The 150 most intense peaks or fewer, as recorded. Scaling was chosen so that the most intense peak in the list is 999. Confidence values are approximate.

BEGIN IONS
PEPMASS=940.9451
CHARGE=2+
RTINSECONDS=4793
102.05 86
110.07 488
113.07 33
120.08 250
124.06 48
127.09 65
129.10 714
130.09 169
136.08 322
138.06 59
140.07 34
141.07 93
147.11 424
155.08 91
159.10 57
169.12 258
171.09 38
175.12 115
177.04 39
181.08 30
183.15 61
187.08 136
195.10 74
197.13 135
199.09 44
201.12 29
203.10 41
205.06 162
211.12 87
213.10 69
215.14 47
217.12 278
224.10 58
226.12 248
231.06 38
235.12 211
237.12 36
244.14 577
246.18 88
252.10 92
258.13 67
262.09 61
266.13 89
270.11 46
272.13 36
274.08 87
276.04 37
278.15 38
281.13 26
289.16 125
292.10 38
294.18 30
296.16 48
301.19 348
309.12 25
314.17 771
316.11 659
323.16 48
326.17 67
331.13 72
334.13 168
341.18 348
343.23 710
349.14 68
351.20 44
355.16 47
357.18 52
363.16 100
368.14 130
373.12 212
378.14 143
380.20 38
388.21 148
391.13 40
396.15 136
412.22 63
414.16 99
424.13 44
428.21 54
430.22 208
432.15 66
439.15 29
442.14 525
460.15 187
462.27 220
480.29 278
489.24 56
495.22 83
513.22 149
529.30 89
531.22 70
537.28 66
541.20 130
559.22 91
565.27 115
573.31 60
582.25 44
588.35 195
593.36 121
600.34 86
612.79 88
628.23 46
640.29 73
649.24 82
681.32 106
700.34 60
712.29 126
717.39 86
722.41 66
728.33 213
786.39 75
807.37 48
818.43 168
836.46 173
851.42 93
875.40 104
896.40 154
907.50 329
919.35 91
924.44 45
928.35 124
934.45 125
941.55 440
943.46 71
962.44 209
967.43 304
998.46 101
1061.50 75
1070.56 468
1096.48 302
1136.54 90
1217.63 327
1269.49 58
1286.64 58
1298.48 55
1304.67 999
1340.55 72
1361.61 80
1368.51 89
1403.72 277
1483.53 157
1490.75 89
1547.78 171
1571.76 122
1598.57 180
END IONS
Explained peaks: imm(H) 110.07, imm(F) 120.08, y1-H2O 129.10, y1-NH3 130.09, imm(Y) 136.08, y2 246.18, GM[Oxidation]G internal 262.09, b3-CH4SO 270.11, M[Oxidation]GS-H2O internal 274.08, M[Oxidation]GS internal 292.10, y3 343.23, NEL internal 357.18, b4-H2O 373.12, b4 391.13, ANEL internal 428.21, b5-H2O 460.15, y4 480.29, b6-H2O 559.22, y6 722.41, y7 836.46, y8 907.50, y9 1070.56, y10 1217.63, y11-H2O 1286.64, y11 1304.67, y12 1403.72, y13 1490.75, y14 1547.78
Putative peptide: EGM[Oxidation]GSVSFYANELHPVK
Confidence: 99%
Precursor mass error: -1.0 ppm; Cleavages seen: 12 of 16; From protein: Superoxide dismutase [Fe] (sodB, Q0PBW9); Protein positions: 204-220

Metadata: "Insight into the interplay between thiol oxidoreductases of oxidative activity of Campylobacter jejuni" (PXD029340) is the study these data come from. Sample source (organism): Campylobacter jejuni subsp. jejuni 81116. Conditions of this sample: strain: 81116; genome: CP000814; material: cells; extract: periplasmic proteins (osmotic shock, TCA precipitation); medium: BHI with 5% fetal bovine serum; time: 16-18 h; setting: microaerobic, 37 °C. The proteins underwent trypsin digestion. The peptides were measured on Q Exactive.